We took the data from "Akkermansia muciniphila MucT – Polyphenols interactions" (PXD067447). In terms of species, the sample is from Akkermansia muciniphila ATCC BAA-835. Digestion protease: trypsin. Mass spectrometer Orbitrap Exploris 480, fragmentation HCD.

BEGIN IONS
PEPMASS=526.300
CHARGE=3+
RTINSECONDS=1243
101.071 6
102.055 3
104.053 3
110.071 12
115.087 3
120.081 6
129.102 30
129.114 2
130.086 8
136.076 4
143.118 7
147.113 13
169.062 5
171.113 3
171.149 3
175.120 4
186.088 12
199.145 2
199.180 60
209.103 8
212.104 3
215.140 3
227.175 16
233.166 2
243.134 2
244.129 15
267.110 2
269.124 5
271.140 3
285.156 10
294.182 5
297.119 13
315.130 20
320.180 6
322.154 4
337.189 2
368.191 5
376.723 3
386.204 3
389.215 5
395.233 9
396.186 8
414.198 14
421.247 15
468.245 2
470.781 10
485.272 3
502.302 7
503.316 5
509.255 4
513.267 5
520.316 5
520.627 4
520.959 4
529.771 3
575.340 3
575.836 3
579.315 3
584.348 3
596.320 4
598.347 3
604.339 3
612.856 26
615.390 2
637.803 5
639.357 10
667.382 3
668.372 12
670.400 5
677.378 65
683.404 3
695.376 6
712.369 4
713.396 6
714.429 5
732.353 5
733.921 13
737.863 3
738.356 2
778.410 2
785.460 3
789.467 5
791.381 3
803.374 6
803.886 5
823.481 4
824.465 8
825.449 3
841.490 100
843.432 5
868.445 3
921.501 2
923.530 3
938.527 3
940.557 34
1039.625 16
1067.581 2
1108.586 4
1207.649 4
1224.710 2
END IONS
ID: [+26.0157]-ANGLKSDLIHINQK - 0.30
Annotated peaks: 147.113 y1 | 389.215 y3 | 502.302 y4 | 639.357 y5 | 320.180 y5(2+) | 376.723 y6(2+) | 1067.581 y9 | 598.347 y10(2+) | 683.404 y12(2+) | 212.104 b2 | 269.124 b3 | 712.369 b7 | 825.449 b8 | 938.527 b9 | 129.102 y1-H2O | 130.086 y1-NH3 | 485.272 y4-NH3 | 579.315 b6-H2O | 921.501 b9-NH3 | 520.627 precursor-NH3(3+) | 101.071 imm(Q) | 110.071 imm(H) | 520.959 precursor-NH3(3+) isotope